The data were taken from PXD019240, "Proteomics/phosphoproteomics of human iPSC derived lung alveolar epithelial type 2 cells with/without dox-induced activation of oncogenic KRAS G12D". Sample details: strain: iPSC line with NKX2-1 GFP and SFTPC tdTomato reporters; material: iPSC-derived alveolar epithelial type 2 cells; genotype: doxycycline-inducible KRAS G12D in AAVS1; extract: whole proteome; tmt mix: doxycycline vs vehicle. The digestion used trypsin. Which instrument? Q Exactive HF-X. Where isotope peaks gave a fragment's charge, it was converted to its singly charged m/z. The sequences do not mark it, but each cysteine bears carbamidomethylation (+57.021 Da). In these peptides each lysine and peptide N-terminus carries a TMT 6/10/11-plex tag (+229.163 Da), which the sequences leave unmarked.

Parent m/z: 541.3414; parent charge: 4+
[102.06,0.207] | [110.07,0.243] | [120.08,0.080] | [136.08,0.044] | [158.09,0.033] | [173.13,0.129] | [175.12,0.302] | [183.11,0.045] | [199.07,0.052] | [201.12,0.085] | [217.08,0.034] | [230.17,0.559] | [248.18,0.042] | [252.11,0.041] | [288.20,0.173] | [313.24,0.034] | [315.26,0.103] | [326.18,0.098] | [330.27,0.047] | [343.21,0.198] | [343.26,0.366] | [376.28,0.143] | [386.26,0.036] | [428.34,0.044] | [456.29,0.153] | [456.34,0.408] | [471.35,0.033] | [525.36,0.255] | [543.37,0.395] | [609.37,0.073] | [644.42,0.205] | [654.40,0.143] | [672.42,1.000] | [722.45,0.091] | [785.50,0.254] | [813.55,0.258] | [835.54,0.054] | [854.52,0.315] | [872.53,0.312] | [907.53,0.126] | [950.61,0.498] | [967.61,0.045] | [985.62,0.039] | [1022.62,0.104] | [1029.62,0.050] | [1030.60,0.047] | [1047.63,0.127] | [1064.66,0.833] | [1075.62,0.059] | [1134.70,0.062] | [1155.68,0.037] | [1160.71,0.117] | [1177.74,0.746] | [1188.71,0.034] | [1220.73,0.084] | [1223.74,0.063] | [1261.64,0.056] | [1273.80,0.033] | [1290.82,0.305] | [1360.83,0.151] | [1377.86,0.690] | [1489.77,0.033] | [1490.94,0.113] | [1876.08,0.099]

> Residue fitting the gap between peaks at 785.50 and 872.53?
For a gap of 87.03, the match is serine (S), with residue mass 87.03.

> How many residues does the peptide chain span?
Length: 15 residues.

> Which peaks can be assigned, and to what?
imm E	102.06
imm H	110.07
y1-NH3+	158.09
internal IS-CO	173.13
y1+	175.12
internal IS-H2O	183.11
internal SE-H2O	199.07
internal IS	201.12
internal SE	217.08
cleaved tag	230.17
internal NH	252.11
a1+	315.26
y3-NH3+	326.18
y3+	343.21
b1+	343.26
a2+	428.34
y4+	456.29
b2+	456.34
internal KL	471.35
b3-H2O+	525.36
b3+	543.37
internal NHK	609.37
a4+	644.42
b4-H2O+	654.40
b4+	672.42
internal LNHK	722.45
b5+	785.50
y5+	813.55
b6-H2O+	854.52
b6+	872.53
y6+	950.61
b7-H2O+	967.61
b7+	985.62
y7-NH3+	1047.63
y7+	1064.66
y8-NH3+	1160.71
y8+	1177.74
y9-NH3+	1273.80
y9+	1290.82
y10-NH3+	1360.83
y10+	1377.86
y11+	1490.94

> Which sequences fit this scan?
LISELSLLNHKLPAR, probability 99%

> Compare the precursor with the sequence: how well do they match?
Against the calculated m/z of 541.3411, the error is +0.6 ppm.